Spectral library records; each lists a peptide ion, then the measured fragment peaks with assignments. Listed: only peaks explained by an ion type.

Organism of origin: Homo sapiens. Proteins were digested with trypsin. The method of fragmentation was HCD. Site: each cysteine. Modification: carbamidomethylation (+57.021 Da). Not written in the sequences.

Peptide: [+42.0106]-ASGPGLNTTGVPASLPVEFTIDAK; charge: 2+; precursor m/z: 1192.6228
[1387.746,100] = y13+, [1019.542,26] = y9+, [694.378,13] = y6+, [525.266,12] = b6+, [1543.830,11] = y15+, [979.485,11] = b11-H2O+, [507.257,10] = b6-H2O+, [997.498,10] = b11+
[880.415,9] = b10-H2O+, [1859.976,8] = y18+, [1644.879,8] = y16+, [394.172,7] = b5-H2O+, [740.354,7] = b8+, [823.417,7] = y7+, [1219.655,6] = y11+, [898.429,6] = b10+
[547.309,6] = y5+, [1064.575,6] = y21++ 13C, [722.346,6] = b8-H2O+, [382.208,6] = int(PGLN), [412.183,4] = b5+, [333.177,4] = y3+, [639.308,3] = b7+, [1745.923,3] = y17+
[218.150,3] = y2+, [969.502,3] = a11+, [1132.636,3] = y10+, [621.294,3] = b7-H2O+, [1369.744,3] = y13-H2O+, [201.123,2] = y2-NH3+, [1064.074,2] = y21++, [497.275,2] = a6+
P(correct): 99%